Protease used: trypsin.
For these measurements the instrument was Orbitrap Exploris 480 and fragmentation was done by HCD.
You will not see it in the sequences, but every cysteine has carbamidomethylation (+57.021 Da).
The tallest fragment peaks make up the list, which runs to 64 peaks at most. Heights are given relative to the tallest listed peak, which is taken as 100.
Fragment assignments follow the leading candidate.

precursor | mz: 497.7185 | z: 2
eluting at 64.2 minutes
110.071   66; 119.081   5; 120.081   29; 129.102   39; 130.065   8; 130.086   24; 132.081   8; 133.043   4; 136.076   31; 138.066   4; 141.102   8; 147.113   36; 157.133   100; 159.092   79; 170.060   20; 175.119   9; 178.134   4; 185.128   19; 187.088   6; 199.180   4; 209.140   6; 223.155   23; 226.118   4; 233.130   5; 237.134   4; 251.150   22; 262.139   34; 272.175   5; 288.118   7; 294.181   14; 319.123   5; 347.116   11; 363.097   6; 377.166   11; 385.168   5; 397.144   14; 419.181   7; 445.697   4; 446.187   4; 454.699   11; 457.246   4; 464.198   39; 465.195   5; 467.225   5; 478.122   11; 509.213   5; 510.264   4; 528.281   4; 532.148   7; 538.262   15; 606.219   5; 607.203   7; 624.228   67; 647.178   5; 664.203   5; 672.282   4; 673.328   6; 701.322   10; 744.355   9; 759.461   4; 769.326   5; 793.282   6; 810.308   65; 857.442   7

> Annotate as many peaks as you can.
147.11 y1, 262.14 y2, 377.17 y3, 464.20 y4, 624.23 y5, 810.31 y6, 185.13 b2, 129.10 y1-18, 130.09 y1-17, 446.19 y4-18, 606.22 y5-18, 607.20 y5-17, 793.28 y6-17, 397.14 y6-17^2, 157.13 a2, 319.12 int. WC-28, 347.12 int. WC, 363.10 int. CSD, 478.12 int. CSDD, 133.04 Imm-C(cam), 159.09 Imm-W

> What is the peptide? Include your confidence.
ALWCSDDK (firm)
Apparently also in the isolation window: HLTDAYFK (2+), giving 251.15 b2, 294.18 y2, 457.25 y3, 467.23 b4, 528.28 y4, 538.26 b5, 701.32 b6, 744.36 y6, 857.44 y7